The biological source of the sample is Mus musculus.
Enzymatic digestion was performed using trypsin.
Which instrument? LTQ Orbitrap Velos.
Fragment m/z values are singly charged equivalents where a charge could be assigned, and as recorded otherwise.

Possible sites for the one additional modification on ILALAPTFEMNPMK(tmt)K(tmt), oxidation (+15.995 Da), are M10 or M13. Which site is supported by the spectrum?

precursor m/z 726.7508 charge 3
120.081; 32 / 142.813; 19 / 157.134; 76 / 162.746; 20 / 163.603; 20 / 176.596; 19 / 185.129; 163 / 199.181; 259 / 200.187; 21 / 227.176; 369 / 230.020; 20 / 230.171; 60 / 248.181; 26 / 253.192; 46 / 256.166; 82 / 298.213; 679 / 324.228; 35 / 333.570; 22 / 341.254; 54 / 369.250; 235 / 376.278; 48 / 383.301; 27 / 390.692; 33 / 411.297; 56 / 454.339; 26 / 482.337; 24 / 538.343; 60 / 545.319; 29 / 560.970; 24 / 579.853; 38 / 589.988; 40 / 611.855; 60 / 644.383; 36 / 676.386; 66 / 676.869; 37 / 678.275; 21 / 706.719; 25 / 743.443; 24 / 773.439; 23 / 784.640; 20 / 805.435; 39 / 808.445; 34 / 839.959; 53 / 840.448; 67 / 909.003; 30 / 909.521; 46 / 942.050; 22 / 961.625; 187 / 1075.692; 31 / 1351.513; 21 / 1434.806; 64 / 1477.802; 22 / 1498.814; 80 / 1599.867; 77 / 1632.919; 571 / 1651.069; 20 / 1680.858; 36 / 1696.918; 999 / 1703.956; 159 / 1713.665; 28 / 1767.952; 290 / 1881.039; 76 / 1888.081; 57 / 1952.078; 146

Supporting ion data: y5 2+ at 538.343 and y4 at 961.625. Fit: M10, not M13. M10 is the modified position, so the peptide reads ILALAPTFEM(ox)NPMK(tmt)K(tmt).

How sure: 99%
Peak assignments: imm F 120.081, LA-CO internal 157.134, LA internal 185.129, a2 199.181, b2 227.176, cleaved tag 230.171, ALA internal 256.166, b3 298.213, LALA internal 369.250, y1 376.278, a4 383.301, b4 411.297, a5 454.339, b5 482.337, y5 2+ 538.343, y6 2+ 611.855, y10-H2O 2+ 839.959, y10-NH3 2+ 840.448, y4 961.625, y8 1498.814, y9 1599.867, y10-CH4SO 1632.919, y10 1696.918, y11-CH4SO 1703.956, y11 1767.952, y12 1881.039, y13-CH4SO 1888.081, y13 1952.078